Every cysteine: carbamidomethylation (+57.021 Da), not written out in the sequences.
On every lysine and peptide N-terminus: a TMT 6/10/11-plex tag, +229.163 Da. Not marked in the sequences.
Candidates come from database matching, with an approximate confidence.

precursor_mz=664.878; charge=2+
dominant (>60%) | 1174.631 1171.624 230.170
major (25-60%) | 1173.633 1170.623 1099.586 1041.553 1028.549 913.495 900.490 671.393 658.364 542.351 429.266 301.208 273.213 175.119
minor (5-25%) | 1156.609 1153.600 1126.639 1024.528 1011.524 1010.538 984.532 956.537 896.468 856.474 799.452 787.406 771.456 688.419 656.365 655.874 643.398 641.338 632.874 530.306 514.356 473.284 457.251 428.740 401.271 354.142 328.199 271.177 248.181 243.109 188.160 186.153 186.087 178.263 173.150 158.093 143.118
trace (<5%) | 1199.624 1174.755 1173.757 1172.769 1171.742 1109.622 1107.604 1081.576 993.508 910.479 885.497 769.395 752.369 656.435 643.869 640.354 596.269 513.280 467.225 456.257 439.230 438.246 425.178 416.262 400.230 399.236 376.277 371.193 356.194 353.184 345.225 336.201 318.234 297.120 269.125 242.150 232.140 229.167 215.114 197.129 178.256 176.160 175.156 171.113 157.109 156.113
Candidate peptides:
1. AQLEQGGAGIR - near certain
Calculated monoisotopic mass: 1327.7411 Da; Intensity explained: 59%; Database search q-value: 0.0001; Order not fixed by the main ion series: none
Assigned peaks: 143.12 int GI-CO; 157.11 y1-H2O; 158.09 y1-NH3; 171.11 int GI; 175.12 y1; 186.09 int QG; 230.17 tag ion; 242.15 int QL; 243.11 int QGG; 271.18 y2-NH3; 273.21 a1; 301.21 b1; 328.20 y3-NH3; 345.23 y3; 353.18 int QLE-H2O; 371.19 int QLE; 399.24 y4-NH3; 401.27 a2; 416.26 y4; 429.27 b2; 456.26 y5-NH3; 473.28 y5; 513.28 y6-NH3; 514.36 a3; 530.31 y6; 542.35 b3; 641.34 y7-NH3; 643.40 a4; 655.87 precursor-H2O(2+); 656.37 precursor-NH3(2+); 658.36 y7; 671.39 b4; 769.40 y8-H2O; 771.46 a5; 787.41 y8; 799.45 b5; 856.47 b6; 885.50 a7; 896.47 b7-NH3; 900.49 y9; 913.50 b7; 956.54 a8; 984.53 b8; 1010.54 y10-H2O; 1011.52 y10-NH3; 1024.53 b9-NH3; 1028.55 y10; 1041.55 b9

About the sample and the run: The sample was obtained from Cricetulus griseus. Sample conditions: tmt channels: CHO-K1-IgG cells, CHL-YN-IgG cells, lung tissue (triplicates); fraction: 24. The digestion used trypsin. The mass spectrometer used was Orbitrap Fusion Lumos, with HCD as the fragmentation method.